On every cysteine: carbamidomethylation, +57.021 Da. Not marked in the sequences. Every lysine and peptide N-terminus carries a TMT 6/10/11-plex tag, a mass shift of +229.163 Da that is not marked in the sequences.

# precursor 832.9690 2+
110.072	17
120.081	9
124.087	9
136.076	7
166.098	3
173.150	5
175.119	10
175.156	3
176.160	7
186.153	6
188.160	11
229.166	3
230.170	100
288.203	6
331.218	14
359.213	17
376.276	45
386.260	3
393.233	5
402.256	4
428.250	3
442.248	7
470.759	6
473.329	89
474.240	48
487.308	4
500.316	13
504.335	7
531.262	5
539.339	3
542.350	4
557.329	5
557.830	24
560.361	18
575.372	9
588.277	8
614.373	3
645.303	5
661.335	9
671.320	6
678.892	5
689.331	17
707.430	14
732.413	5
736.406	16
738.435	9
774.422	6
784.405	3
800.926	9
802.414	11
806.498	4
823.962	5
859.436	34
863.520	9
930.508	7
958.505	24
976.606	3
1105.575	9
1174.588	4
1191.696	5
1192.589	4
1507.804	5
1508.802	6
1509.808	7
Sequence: EDGGTLGVFSPK
Conf.: firm
Competing matches: none
Modified residues: only the fixed ones; Molecular formula: C69[13C]8H123N15[15N]2O23; Monoisotopic mass: 1663.9187 Da; Mass error: +2.9 ppm; Intensity explained: 67%; Backbone bonds with an ion: 11 of 11; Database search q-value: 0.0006; Neutral mass: 1663.923 Da; Residues whose order the peaks leave open: none
Fragment assignments:
110.072	17 none
120.081	9 immonium F
124.087	9 none
136.076	7 none
166.098	3 none
173.150	5 none
175.119	10 none
175.156	3 none
176.160	7 none
186.153	6 none
188.160	11 none
229.166	3 none
230.170	100 intact tag
288.203	6 none
331.218	14 a1
359.213	17 b1
376.276	45 y1
386.260	3 none
393.233	5 none
402.256	4 none
428.250	3 none
442.248	7 none
470.759	6 none
473.329	89 y2
474.240	48 b2
487.308	4 none
500.316	13 none
504.335	7 none
531.262	5 b3
539.339	3 none
542.350	4 y3-H2O
557.329	5 none
557.830	24 none
560.361	18 y3
575.372	9 none
588.277	8 b4
614.373	3 none
645.303	5 none
661.335	9 a5
671.320	6 b5-H2O
678.892	5 none
689.331	17 b5
707.430	14 y4
732.413	5 none
736.406	16 none
738.435	9 none
774.422	6 a6
784.405	3 b6-H2O
800.926	9 none
802.414	11 b6
806.498	4 y5
823.962	5 precursor-H2O++
859.436	34 b7
863.520	9 y6
930.508	7 a8
958.505	24 b8
976.606	3 y7
1105.575	9 b9
1174.588	4 b10-H2O
1191.696	5 y10
1192.589	4 none
1507.804	5 none
1508.802	6 none
1509.808	7 none

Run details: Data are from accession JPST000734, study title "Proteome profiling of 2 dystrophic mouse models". Origin (species): Mus musculus. Conditions of this sample: strain: C57BL/6 background; material: tibialis anterior muscle; health: mixed: healthy and Duchenne muscular dystrophy models; time: 16 weeks of age; multiplexed genotypes: wild type, mdx, mdx52 (3 mice each); fraction: IEF fraction 31. Proteins were subjected to digestion with trypsin. Spectra were recorded on Q Exactive using HCD fragmentation.